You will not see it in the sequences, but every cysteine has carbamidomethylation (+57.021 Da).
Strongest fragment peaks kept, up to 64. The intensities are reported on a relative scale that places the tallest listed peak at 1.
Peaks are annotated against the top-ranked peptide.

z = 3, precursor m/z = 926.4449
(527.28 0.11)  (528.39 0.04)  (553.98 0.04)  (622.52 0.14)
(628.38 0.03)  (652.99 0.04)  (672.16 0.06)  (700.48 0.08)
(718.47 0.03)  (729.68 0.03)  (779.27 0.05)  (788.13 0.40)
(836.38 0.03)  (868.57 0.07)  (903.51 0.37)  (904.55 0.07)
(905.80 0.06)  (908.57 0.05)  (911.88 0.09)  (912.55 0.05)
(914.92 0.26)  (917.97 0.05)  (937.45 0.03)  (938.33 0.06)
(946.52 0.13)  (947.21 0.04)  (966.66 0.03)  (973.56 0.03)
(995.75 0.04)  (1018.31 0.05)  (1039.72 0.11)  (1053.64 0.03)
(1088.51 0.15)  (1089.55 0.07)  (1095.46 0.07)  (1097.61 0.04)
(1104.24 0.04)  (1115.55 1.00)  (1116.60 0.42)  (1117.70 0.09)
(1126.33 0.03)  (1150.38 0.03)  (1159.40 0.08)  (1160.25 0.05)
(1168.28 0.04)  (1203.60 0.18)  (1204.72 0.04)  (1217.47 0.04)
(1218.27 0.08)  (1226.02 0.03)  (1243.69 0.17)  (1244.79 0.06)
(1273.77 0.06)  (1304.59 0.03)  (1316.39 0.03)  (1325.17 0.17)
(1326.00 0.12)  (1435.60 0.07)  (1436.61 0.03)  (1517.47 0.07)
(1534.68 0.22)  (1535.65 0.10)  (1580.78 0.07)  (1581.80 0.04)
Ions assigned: y5 (527.28), y6 (628.38), y9 (903.51), y11 (1115.55), y12 (1243.69), y12++ (622.52), y15++ (788.13), y18++ (946.52), y20++ (1039.72), y21++ (1104.24), y22++ (1168.28), y25++ (1325.17), b6 (700.48), b9 (973.56), b10 (1088.51), b11 (1203.60), b12 (1304.59), b13 (1435.60), b13++ (718.47), b14 (1534.68), b24++ (1273.77), y11-H2O (1097.61), y5 13C (528.39), y9 13C (904.55), b10 13C (1089.55), y11 13C (1116.60), b11 13C (1204.72), y12 13C (1244.79), b13 13C (1436.61), b14 13C (1535.65)
Possible sequences:
  KSQVQESVSN(deam)DTMVKPDSSTTPTPGR: confident
Modifications: deamidation on N10; Theoretical neutral mass: 2776.3185 Da; Error: -2.0 ppm; Cleavages seen: 16 of 25; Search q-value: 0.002; Source protein: Phototropin-2 (PHOT2, P93025); Taxon: Arabidopsis thaliana; Residues the ladder does not order: S2-V4, S7-V8, P16-D17, S18-T20, P22-P24, G25-R26

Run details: The material is from Arabidopsis thaliana. Recombinant protein incubated with ATP, separated by SDS-PAGE, in-gel tryptic digestion, LC-MS/MS on an LTQ Orbitrap. The sample: material: recombinant phototropin2 protein. Proteins were cut into peptides with trypsin. MS instrument: LTQ Orbitrap. Fragment m/z values are accurate only to about 0.5.